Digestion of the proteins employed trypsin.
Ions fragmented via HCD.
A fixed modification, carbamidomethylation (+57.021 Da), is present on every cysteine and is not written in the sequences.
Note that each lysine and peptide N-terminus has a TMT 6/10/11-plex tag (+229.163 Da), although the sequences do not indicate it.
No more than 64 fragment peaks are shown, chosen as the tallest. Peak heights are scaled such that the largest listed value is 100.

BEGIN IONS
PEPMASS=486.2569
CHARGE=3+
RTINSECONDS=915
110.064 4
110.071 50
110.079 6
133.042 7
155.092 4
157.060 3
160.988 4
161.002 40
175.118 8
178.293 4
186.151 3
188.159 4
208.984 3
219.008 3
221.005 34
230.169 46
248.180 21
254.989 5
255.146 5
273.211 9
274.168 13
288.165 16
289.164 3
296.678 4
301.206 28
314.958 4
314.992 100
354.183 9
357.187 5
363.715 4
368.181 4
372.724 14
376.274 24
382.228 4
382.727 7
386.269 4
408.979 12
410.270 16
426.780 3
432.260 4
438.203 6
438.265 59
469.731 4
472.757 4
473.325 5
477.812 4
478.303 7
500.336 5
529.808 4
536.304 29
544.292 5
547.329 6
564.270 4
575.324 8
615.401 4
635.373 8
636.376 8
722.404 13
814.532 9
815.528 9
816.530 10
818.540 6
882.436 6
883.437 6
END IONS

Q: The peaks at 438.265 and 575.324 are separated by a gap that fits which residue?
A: The gap comes to 137.059. The residue that fits is histidine (H), residue mass 137.059.

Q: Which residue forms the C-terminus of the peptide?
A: K, lysine.

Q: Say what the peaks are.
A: 110.071: immonium H; 133.042: immonium C(cam); 230.169: cleaved tag; 273.211: a1; 288.165: b3++; 301.206: b1; 368.181: b4++; 376.274: y1; 410.270: a2; 438.265: b2; 536.304: y2; 547.329: a3; 575.324: b3; 635.373: y3; 722.404: y4; 882.436: y5; 883.437: y5 M+1

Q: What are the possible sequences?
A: {"AHHCSVCK": "almost certain"}

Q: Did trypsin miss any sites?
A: No missed cleavages.